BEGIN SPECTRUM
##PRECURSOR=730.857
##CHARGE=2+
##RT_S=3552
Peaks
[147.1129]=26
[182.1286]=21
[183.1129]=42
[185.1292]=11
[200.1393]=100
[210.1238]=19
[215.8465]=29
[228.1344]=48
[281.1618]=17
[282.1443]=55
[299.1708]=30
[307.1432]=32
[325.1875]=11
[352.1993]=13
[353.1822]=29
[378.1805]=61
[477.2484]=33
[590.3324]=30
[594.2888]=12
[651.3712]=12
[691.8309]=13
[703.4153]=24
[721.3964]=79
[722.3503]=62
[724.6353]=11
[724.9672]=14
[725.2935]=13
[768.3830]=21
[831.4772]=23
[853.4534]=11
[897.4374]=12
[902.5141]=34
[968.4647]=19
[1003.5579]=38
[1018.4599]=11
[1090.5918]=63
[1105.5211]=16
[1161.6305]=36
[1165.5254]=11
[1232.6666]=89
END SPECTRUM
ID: QQVHAEPFYWR
Probability correct: 0.85
Runners-up: QVQHAEPFYWR (confidence 0.05)
The order of two neighbouring residues is in doubt.
Modifications: none
Theoretical neutral mass: 1459.6997 Da
Share of listed intensity explained: 12%
Protein's organism: Bos taurus
Observed mass: 1459.699 Da
Order not fixed by the main ion series: Q1-V3, P7-R11
Fragment assignments (top candidate): 722.35 [precursor-NH3++], 768.38 [y5+], 968.46 [y7+], 1105.52 [y8+], 594.29 [y9-NH3++], 897.44 [y6+]
Another precursor seems to contribute: QVAASTAQLLVAC[Carbamidomethyl]K (2+), giving 147.11 [y1+], 228.13 [b2+], 299.17 [b3+], 307.14 [y2+], 378.18 [y3+], 477.25 [y4+], 590.33 [y5+], 703.42 [y6+], 831.48 [y7+], 902.51 [y8+], 1003.56 [y9+], 1090.59 [y10+], 1161.63 [y11+], 1232.67 [y12+]

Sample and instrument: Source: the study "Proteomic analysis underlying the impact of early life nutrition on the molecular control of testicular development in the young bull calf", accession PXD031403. organism=Bos taurus. The sample: material: testes parenchyma. Enzyme: trypsin. The fragmentation method was HCD, and the measurements were made on Q Exactive.